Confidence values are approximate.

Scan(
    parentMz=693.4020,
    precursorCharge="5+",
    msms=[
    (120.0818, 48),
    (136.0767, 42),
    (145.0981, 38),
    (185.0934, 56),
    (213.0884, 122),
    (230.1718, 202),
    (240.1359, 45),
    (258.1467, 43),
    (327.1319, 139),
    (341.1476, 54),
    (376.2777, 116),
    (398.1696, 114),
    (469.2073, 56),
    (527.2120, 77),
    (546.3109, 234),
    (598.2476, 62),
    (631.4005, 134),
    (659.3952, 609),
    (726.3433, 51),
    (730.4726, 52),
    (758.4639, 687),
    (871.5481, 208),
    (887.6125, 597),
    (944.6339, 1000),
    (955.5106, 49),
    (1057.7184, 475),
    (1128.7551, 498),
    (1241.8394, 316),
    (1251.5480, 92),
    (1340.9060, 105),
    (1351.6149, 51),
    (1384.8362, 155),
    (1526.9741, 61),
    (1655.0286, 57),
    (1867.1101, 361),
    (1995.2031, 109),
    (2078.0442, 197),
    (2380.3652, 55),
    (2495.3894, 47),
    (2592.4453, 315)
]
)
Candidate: TASGIVIPDNAAEK[TMT6plex]PDQGEVLAIGPGK[TMT6plex]K[TMT6plex]
Conf.: fairly confident, 90%
Mods: a TMT 6/10/11-plex tag on K14, a TMT 6/10/11-plex tag on K27 and a TMT 6/10/11-plex tag on K28
Formula: C145[13C]12H263N36[15N]3O47
Mass error: +1.0 ppm
Share of listed intensity explained: 59%
Cleavages seen: 10 of 27
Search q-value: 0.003
Protein match: Co-chaperonin GroES (groES, Q0KDR8)
Protein's organism: Cupriavidus necator
Neutral mass: 3461.974 Da
Fragment assignments:
145.0981	a2
185.0934	int. PD-CO
213.0884	int. PD
230.1718	tag ion
240.1359	int. SGI-H2O
258.1467	int. SGI
327.1319	int. PDN
341.1476	int. PDQ
376.2777	y1
398.1696	int. PDNA
469.2073	int. PDNAA
527.2120	int. PDQGE
598.2476	int. PDNAAE
887.6125	y4
944.6339	y5
1057.7184	y6
1128.7551	y7
1241.8394	y8
1340.9060	y9
1526.9741	y11
1655.0286	y12
1867.1101	y14

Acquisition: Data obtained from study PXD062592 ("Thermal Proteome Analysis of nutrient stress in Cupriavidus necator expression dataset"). The biological source of the sample is Cupriavidus necator H16. The sample: strain: H16; material: cells. Proteolytic enzyme: trypsin. Run on Q Exactive. Multiply charged fragments may be listed at their singly charged m/z, since the data were charge-deconvoluted.